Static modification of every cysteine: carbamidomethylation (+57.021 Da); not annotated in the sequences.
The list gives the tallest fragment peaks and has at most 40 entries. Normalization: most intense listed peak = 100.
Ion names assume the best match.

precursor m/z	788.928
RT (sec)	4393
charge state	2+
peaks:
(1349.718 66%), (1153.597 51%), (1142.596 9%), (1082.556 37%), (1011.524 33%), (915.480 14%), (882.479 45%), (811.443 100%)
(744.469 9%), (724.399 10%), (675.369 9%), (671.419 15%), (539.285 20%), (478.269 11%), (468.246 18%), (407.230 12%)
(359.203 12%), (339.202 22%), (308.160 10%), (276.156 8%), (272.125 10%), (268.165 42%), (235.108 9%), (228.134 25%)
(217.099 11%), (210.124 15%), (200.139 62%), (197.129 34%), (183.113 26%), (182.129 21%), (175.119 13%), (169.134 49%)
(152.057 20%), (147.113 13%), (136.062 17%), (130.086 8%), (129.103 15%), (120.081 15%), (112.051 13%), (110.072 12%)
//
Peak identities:
175.12 y1
359.20 y3
811.44 y9
882.48 y10
1011.52 y11
1082.56 y12
1153.60 y13
1349.72 y15
675.37 y15++
228.13 b2
210.12 b2-H2O
308.16 b3-NH3
407.23 b4-NH3
478.27 b5-NH3
200.14 a2
169.13 int. VP-CO
197.13 int. VP
268.17 int. PVA
272.13 int. AAE
339.20 int. PVAA
468.25 int. PVAAE
539.29 int. PVAAEA
Proposed peptide: QVPVAAEAPAAAAAPSR
Confidence: 0.99
Lower-ranked matches: none
Monoisotopic mass: 1575.8369 Da | Intensity explained: 74% | Bonds covered: 8 of 16 | Protein: MATH domain-containing protein (pqn-87, G2HK03) | Location: 1227-1243 | Taxon: Caenorhabditis elegans | Neutral mass: 1575.841 Da | Order not shown by the fragments: Q1-V2, P3-V4, P9-A14, P15-S16

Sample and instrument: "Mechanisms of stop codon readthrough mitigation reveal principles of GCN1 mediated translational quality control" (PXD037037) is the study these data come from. The study covers Caenorhabditis elegans and Homo sapiens. Protease used: trypsin. Mass spectrometer: Q Exactive HF. Fragmentation method: HCD.